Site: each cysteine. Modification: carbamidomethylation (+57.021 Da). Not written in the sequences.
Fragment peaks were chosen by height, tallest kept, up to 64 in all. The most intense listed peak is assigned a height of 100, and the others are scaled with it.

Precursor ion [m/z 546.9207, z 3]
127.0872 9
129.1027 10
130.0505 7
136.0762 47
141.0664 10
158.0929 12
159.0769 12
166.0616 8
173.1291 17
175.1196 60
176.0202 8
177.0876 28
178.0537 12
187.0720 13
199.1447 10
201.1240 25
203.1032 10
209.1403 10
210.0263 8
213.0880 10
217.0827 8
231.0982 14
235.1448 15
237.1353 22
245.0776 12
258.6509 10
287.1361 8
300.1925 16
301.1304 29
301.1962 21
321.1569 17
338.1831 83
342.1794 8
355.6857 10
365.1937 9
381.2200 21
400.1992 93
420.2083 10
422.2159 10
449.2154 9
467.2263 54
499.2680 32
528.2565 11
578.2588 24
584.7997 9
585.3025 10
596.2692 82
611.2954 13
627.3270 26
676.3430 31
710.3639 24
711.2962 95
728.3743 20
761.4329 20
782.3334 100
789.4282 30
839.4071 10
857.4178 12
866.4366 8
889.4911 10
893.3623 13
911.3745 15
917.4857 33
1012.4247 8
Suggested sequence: VYHVQTEADEEYR - near certain
Modified residues: none
Formula: C71H103N19O26
Theoretical neutral mass: 1637.7322 Da
Mass error: +4.9 ppm
Explained intensity: 72%
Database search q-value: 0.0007
Protein: Multidrug efflux system protein (acrB, A0A0S4KMK0)
Taxon: Candidatus Nitrospira
Peak identities:
y6: 782.3334
y5: 711.2962
b3: 400.1992
y2: 338.1831
y4: 596.2692
y1: 175.1196
y3: 467.2263
imm(Y): 136.0762
b4: 499.2680
int(YH): 301.1304
b5: 627.3270
b6-H2O: 710.3639
y4-H2O: 578.2588
int(HV): 237.1353
b6: 728.3743
y2-NH3: 321.1569
y7: 911.3745
a2: 235.1448
int(TE): 231.0982
y7-H2O: 893.3623
int(AD): 187.0720
int(DE): 245.0776
y1-NH3: 158.0929
b7: 857.4178
int(AD-CO): 159.0769
int(YHVQ): 528.2565
b6-H2O^2: 355.6857
int(TE-CO): 203.1032
int(TE-H2O): 213.0880
int(HV-CO): 209.1403
b7-H2O: 839.4071
b7-H2O^2: 420.2083
y3-H2O: 449.2154
int(HVQ): 365.1937
y8: 1012.4247
int(DE-CO): 217.0827

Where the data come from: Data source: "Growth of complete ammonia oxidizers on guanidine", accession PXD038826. Source organism: Candidatus Nitrospira inopinata. Cleaved with trypsin. Instrument = Q Exactive HF; fragmentation = HCD.